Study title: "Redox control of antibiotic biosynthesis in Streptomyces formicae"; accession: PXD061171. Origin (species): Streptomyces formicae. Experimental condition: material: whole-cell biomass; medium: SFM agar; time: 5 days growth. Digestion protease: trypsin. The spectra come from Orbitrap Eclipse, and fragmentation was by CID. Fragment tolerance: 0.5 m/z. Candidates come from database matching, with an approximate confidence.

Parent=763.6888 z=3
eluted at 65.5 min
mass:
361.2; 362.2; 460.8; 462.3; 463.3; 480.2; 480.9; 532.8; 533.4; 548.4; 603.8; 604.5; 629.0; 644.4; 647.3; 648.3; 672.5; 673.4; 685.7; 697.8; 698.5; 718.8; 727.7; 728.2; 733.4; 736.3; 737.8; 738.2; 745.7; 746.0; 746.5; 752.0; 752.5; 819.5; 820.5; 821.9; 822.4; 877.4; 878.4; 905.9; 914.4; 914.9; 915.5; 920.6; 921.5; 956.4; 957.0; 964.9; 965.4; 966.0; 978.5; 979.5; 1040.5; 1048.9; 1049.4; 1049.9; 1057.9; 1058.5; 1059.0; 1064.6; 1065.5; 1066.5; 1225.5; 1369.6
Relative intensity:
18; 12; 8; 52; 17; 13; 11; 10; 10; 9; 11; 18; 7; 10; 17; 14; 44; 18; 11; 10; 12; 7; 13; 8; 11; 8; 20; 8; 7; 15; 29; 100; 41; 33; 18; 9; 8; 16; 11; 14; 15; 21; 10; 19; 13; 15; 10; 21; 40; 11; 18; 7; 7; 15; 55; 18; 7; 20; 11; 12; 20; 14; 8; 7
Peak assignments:
361.2 → y2
462.3 → y3
647.3 → y5
877.4 → y7
978.5 → y8
1065.5 → y9
1225.5 → y10
1369.6 → y12
736.3 → y13^2+
672.5 → b5
819.5 → b6
920.6 → b7
1064.6 → b9
532.8 → b9^2+
821.9 → b14^2+
914.4 → b16^2+
1058.5 → b18^2+
603.8 → b10-H2O^2+
463.3 → y3 M+1
673.4 → b5 M+1
820.5 → b6 M+1
878.4 → y7 M+1
921.5 → b7 M+1
979.5 → y8 M+1
1066.5 → y9 M+1
Rank 1: [TMTpro]-GPGGVFTGSC[Carbamidomethyl]STDDGQTWR
Posterior probability: 99%
PTMs: a TMTpro tag on the N-terminus and carbamidomethylation on C10 | Chemical formula: C90[13C]7H146N26[15N]2O34S | Calculated mass: 2288.0452 Da | Intensity explained: 39% | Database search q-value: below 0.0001 | Protein's organism: Streptomyces formicae | Order not shown by the fragments: G1-V5, G8-S9, G15-Q16